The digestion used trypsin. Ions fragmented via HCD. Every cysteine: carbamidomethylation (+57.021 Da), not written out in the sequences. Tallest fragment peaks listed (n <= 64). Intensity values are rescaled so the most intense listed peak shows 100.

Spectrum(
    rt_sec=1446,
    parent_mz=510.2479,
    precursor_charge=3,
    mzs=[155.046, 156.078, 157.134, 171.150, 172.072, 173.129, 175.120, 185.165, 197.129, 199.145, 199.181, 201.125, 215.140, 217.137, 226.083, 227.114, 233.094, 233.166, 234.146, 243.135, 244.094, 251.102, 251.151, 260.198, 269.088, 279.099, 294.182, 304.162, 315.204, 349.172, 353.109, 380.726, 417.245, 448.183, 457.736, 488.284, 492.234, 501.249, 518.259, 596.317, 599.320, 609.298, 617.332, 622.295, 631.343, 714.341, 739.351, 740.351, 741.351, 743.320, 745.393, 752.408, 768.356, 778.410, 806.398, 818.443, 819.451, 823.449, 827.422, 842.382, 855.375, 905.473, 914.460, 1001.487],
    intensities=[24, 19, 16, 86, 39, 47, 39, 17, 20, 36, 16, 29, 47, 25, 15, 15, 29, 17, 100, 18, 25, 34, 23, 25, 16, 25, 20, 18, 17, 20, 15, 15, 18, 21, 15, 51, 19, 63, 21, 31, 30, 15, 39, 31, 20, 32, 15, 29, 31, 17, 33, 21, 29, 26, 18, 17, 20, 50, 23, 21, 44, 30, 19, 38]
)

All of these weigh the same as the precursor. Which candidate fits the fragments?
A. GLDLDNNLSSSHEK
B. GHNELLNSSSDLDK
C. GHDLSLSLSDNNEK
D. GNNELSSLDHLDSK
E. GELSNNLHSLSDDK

D fits best. The b and y ion matches total 1 for A, 0 for B, 0 for C, 10 for D and 2 for E.

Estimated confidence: 99%
Fragment matches: b2-17 = 155.046; b2 = 172.072; y2 = 234.146; b3-17 = 269.088; y3 = 349.172; y8^2+ = 457.736; y9^2+ = 501.249; y5 = 599.320; y6 = 714.341; y7 = 827.422; y8 = 914.460; y9 = 1001.487